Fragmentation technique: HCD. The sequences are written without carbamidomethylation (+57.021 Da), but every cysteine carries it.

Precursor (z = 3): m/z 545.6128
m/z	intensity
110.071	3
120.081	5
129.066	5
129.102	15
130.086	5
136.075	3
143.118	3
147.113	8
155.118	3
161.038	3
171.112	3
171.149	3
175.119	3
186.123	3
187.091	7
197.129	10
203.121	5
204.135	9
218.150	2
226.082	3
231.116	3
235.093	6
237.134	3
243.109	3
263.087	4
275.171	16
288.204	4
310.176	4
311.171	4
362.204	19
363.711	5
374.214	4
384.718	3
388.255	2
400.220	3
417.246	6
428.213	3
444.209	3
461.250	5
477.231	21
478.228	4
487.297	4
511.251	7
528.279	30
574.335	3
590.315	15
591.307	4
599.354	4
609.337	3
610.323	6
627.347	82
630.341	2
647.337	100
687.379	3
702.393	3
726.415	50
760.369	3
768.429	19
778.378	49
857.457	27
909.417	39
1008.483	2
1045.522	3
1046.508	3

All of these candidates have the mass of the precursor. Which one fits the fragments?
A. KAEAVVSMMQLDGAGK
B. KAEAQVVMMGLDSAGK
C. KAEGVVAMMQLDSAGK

B, namely KAEAQVVMMGLDSAGK. The number of matched b and y ions is 4 for A, 17 for B and 7 for C.

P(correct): 99%
Marked peaks:
147.113	y1
204.135	y2
275.171	y3
362.204	y4
477.231	y5
590.315	y6
647.337	y7
778.378	y8
909.417	y9
1008.483	y10
400.220	b4
528.279	b5
627.347	b6
726.415	b7
363.711	b7^2
857.457	b8
1045.522	b10
129.102	y1-18
130.086	y1-17
186.123	y2-18
760.369	y8-18
311.171	b3-18
511.251	b5-17
609.337	b6-18
610.323	b6-17
599.354	a6
129.066	int AG
143.118	int GL-28
171.112	int GL
203.121	int VM-28
231.116	int VM
235.093	int MM-28
263.087	int MM
428.213	int EAQV